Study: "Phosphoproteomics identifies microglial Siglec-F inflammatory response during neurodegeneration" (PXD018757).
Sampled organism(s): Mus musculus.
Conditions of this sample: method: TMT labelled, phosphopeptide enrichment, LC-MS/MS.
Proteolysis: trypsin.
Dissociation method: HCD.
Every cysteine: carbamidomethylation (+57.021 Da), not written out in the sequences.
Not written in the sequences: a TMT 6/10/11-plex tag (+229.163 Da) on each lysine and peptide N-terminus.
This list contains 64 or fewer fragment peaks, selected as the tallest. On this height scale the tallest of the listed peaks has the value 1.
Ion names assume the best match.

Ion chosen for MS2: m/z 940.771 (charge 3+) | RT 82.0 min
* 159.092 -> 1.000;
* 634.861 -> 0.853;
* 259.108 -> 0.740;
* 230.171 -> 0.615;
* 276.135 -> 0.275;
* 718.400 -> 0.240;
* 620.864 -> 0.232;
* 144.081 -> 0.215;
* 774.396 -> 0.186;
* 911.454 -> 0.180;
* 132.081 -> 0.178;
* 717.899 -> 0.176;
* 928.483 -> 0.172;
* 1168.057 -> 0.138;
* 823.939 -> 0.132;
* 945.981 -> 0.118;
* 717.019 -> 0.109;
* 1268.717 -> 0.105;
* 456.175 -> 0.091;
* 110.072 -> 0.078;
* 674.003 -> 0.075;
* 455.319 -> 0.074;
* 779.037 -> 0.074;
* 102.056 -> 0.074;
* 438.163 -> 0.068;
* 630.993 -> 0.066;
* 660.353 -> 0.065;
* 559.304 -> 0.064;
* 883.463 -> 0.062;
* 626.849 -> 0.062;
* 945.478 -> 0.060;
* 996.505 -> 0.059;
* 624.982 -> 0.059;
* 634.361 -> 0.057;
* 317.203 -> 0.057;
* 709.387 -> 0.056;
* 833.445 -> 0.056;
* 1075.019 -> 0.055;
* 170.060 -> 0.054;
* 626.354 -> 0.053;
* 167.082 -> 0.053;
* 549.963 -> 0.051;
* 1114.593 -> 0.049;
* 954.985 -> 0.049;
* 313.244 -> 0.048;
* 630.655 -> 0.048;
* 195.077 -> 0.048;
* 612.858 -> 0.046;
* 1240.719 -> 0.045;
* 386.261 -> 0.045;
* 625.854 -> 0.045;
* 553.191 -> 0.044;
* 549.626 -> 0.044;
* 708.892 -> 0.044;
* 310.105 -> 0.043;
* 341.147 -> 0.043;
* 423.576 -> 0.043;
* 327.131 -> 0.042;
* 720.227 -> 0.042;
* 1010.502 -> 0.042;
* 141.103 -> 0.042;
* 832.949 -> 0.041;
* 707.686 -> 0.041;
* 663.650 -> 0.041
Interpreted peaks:
m/z 159.092: imm(W)
m/z 634.861: b7++
m/z 230.171: whole tag
m/z 276.135: y2
m/z 718.400: b9-H3PO4++ isotope
m/z 774.396: b5
m/z 911.454: b6
m/z 717.899: b9-H3PO4++
m/z 823.939: b11-H3PO4++
m/z 945.981: b13-H3PO4++ isotope
m/z 1268.717: b7
m/z 456.175: int(PDQD)
m/z 110.072: imm(H)
m/z 455.319: int(KP)
m/z 102.056: imm(E)
m/z 660.353: b4
m/z 559.304: b3
m/z 883.463: a6
m/z 945.478: b13-H3PO4++
m/z 317.203: b1
m/z 626.354: b7-NH3++
m/z 1240.719: a7
m/z 625.854: b7-H2O++
m/z 341.147: int(PDQ)
m/z 720.227: int(PS[Phospho]PDQD)
Peptide call: SNQTNHKPS[Phospho]PDQDEEEGIWA, very high
Elemental formula: C111[13C]8H181N30[15N]2O45P
Share of listed intensity explained: 58%
Backbone bonds with an ion: 7 of 19
Stretches of unproven order: N2-Q3, P8-I18, W19-A20